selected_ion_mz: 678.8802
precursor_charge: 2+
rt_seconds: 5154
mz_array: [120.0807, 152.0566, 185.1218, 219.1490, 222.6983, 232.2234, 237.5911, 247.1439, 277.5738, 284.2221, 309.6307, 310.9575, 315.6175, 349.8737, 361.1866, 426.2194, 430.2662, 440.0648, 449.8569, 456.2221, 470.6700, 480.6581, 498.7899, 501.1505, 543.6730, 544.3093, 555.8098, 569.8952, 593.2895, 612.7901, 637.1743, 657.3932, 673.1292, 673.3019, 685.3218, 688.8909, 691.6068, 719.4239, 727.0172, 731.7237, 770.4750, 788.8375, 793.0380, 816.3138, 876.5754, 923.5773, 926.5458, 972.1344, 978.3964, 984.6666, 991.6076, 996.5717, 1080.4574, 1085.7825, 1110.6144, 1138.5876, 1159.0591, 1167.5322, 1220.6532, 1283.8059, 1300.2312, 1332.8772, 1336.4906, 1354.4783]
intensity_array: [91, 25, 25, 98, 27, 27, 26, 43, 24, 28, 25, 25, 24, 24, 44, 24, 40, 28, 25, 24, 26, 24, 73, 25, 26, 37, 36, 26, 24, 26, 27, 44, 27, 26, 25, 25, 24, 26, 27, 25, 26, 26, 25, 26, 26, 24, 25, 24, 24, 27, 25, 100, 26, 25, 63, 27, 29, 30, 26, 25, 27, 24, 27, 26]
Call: FVNPELLNPVSK
Conf.: 99%
Other possibilities: none
PTMs: none
Formula: C63H101N15O18
Monoisotopic mass: 1355.7449 Da
Bond coverage: 6 of 11
Taxon: Chlamydomonas reinhardtii
Observed mass: 1355.746 Da
Fragment matches:
imm F 120.0807
a2 219.1490
b2 247.1439
b3 361.1866
y4 430.2662
y9(2+) 498.7899
y5 544.3093
y10(2+) 555.8098
y6 657.3932
y7 770.4750
y9 996.5717
y10 1110.6144

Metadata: Organism: Chlamydomonas reinhardtii. The sample: material: soluble secretome of mating gametes; extract: SDS-PAGE gel slice, tryptic digest. The peptides result from digestion with trypsin. Data acquired on Orbitrap Fusion.